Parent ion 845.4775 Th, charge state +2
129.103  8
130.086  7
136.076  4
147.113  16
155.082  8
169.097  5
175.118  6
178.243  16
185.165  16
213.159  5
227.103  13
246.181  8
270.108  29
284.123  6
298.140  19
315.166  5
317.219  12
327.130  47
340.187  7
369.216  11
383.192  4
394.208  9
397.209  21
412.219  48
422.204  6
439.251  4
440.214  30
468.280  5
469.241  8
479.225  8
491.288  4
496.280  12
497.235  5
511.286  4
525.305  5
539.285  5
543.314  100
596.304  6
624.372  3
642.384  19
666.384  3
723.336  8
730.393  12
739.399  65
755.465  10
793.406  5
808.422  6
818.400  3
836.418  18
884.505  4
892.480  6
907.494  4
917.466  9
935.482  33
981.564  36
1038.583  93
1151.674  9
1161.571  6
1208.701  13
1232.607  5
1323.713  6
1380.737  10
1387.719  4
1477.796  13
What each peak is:
m/z 147.113: y1
m/z 246.181: y2
m/z 317.219: y3
m/z 543.314: y5
m/z 642.384: y6
m/z 755.465: y7
m/z 884.505: y8
m/z 981.564: y9
m/z 491.288: y9^2+
m/z 1038.583: y10
m/z 1151.674: y11
m/z 1208.701: y12
m/z 1323.713: y13
m/z 1380.737: y14
m/z 1477.796: y15
m/z 739.399: y15^2+
m/z 213.159: b2
m/z 539.285: b6
m/z 935.482: b10
m/z 129.103: y1-18
m/z 130.086: y1-17
m/z 525.305: y5-18
m/z 624.372: y6-18
m/z 511.286: y10-17^2+
m/z 730.393: y15-18^2+
m/z 917.466: b10-18
m/z 185.165: a2
m/z 907.494: a10
m/z 155.082: internal-PG
m/z 227.103: internal-PE
m/z 270.108: internal-PGD
m/z 284.123: internal-GPE
m/z 298.140: internal-PEA
m/z 327.130: internal-PGDG
m/z 340.187: internal-PEI
m/z 383.192: internal-LPGD
m/z 397.209: internal-IGPE
m/z 440.214: internal-PGDGI
m/z 497.235: internal-PGDGIG
Candidate: VLPGDGIGPEIVPEAVK (0.99)
Error: +3.3 ppm | Matched intensity: 77% | Precursor neutral mass: 1688.940 Da | Peptide ends: one end was not made by the enzyme

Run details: The sample was sourced from Moorella thermoacetica ATCC 39073. Recorded for this sample: strain: ATCC 39073. Digest: trypsin. Precursors were fragmented using HCD; instrument: Orbitrap Fusion Lumos.